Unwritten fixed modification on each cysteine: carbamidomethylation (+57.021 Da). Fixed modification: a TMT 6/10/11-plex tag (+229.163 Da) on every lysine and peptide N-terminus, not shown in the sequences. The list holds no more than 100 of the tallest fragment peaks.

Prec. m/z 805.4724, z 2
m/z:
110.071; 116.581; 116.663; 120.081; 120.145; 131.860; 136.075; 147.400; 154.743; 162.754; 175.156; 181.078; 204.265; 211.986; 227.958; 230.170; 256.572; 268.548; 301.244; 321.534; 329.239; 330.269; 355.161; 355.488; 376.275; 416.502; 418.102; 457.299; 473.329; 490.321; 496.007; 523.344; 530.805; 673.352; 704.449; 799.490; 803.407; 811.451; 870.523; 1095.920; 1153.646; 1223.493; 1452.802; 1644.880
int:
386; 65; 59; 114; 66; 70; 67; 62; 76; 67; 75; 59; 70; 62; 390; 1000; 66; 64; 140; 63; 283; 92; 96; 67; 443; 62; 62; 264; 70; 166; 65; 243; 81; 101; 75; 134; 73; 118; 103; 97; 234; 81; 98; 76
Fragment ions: immonium F 120.081, immonium Y 136.075, whole tag 230.170, a1 301.244, b1 329.239, int. PGEA 355.161, y1 376.275, b2 457.299, y2 523.344, y4 799.490, b6 811.451, y5 870.523, y8 1153.646
Likeliest peptide: VQPGEALYFK, almost certain
Modified residues: only the fixed ones
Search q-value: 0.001
From protein: Glucose-6-phosphate 1-dehydrogenase (G6pd, P12646)
Protein positions: 399-408
Organism: Drosophila melanogaster

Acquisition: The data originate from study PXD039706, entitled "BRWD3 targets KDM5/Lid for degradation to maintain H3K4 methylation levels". The biological material was derived from Drosophila melanogaster. Recorded for this sample: material: embryos; time: 18-24 h after egg laying; extract: anti-HA immunoprecipitation; mixed conditions: BRWD3-HA IP and Oregon-R control IP, 3 replicates each. Proteolysis was carried out with trypsin. The instrument was Orbitrap Fusion, and the fragmentation method was HCD.